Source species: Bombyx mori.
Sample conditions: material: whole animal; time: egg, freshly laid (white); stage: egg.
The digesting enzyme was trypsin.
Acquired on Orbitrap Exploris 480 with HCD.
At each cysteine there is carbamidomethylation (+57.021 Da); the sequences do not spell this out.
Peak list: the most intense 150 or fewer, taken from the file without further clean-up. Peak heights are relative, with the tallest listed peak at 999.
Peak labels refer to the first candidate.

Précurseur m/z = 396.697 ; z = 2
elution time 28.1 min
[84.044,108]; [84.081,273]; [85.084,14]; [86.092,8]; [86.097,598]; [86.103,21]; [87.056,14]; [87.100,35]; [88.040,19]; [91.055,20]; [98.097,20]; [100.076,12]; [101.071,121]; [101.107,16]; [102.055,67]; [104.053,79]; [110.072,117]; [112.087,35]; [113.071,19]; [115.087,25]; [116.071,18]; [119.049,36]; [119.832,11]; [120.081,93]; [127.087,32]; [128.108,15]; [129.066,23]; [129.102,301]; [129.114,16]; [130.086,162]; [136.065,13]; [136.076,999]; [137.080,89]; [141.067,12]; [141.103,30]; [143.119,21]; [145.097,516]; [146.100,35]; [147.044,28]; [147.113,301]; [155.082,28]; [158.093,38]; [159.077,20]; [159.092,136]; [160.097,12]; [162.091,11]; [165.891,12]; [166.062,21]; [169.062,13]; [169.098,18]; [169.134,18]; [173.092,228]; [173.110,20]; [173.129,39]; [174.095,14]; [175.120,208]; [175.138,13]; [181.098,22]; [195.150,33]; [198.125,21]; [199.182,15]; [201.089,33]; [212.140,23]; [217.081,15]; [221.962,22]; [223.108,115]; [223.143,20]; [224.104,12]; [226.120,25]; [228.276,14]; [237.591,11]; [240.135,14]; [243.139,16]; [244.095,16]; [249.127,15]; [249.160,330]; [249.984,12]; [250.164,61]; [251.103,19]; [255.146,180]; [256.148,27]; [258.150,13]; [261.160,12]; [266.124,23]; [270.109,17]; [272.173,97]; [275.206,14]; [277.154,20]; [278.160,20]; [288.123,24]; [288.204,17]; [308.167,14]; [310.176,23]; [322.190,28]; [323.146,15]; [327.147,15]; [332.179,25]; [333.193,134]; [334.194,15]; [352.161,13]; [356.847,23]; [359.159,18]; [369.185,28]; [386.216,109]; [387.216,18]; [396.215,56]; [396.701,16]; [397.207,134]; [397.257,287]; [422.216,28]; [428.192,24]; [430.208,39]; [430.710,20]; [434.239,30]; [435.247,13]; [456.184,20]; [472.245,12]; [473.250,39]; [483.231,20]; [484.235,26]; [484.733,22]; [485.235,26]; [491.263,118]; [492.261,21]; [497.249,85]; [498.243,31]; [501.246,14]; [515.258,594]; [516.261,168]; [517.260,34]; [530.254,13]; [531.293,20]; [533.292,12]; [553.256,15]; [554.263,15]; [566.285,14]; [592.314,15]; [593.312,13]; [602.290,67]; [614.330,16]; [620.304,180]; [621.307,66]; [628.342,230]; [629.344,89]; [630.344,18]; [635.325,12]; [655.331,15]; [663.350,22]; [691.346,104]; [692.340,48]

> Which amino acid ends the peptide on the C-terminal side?
Residue: lysine (K).

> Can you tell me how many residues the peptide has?
The peptide is 7 residues long.

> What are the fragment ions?
147.113 [y1] | 333.193 [y2] | 434.239 [y3] | 491.263 [y4] | 620.304 [y5] | 691.346 [y6] | 173.092 [b2] | 359.159 [b4] | 129.102 [y1-H2O] | 130.086 [y1-NH3] | 473.250 [y4-H2O] | 602.290 [y5-H2O] | 155.082 [b2-H2O] | 145.097 [a2] | 396.701 [precursor 2+] | 84.044 [immonium E-H2O] | 84.081 [immonium K-NH3] | 101.107 [immonium K] | 102.055 [immonium E] | 159.092 [immonium W] | 85.084 [immonium K-NH3 iso1] | 146.100 [a2 iso1] | 160.097 [immonium W iso1] | 174.095 [b2 iso1] | 334.194 [y2 iso1] | 492.261 [y4 iso1] | 621.307 [y5 iso1]

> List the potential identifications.
TAEGTWK (0.99)

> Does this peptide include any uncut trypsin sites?
None present.

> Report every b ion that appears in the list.
b2 and b4.

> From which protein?
Methanethiol oxidase (A0A8R2R1E9), residues 285 to 291; number of other genes with the same peptide: 2.